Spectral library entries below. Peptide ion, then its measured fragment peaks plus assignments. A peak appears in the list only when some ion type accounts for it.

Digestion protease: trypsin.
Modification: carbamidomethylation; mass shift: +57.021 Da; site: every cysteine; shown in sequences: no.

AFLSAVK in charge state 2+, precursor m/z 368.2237
72.082	6 [imm(V)]
84.081	4 [imm(K-17)]
86.097	15 [imm(L/I)]
120.081	100 [imm(F)]
129.103	8 [y(1)-18]
130.087	6 [y(1)-17]
147.113	13 [y(1)]
191.118	86 [a(2)]
219.113	13 [b(2)]
233.165	6 [int. FL-28]
246.182	11 [y(2)]
254.151	17 [int. LSA-18]
261.161	2 [int. FL]
272.160	2 [int. LSA]
317.218	6 [y(3)]
371.230	2 [int. LSAV]
404.251	22 [y(4)]
517.333	9 [y(5)]
ID confidence: 99%

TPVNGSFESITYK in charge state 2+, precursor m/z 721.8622
120.081	82 [imm(F)]
129.102	62 [y(1)-18]
130.086	28 [y(1)-17]
136.076	100 [imm(Y)]
147.113	57 [y(1)]
169.134	68 [int. PV-28]
171.113	87 [a(2)]
181.097	8 [b(2)-18]
187.144	9 [int. IT-28]
197.129	27 [int. PV]
199.108	82 [b(2)]
215.140	10 [int. IT]
235.107	75 [int. SF]
247.109	7 [int. TY-18]
265.117	8 [int. TY]
280.165	10 [b(3)-18]
298.177	56 [b(3)]
310.176	34 [y(2)]
311.173	26 [int. PVN]
346.136	5 [int. SFE-18]
364.153	9 [int. SFE]
411.225	59 [y(3)]
611.339	25 [y(5)]
662.823	12 [y(12)-17^2+]
671.336	31 [y(12)^2+]
671.836	33 [y(12)^2+ iso1]
740.368	20 [y(6)]
887.440	24 [y(7)]
902.391	8 [b(9)-17]
974.479	20 [y(8)]
1031.503	63 [y(9)]
1115.531	7 [b(11)-18]
1145.549	95 [y(10)]
1244.602	30 [y(11)]
ID confidence: 99%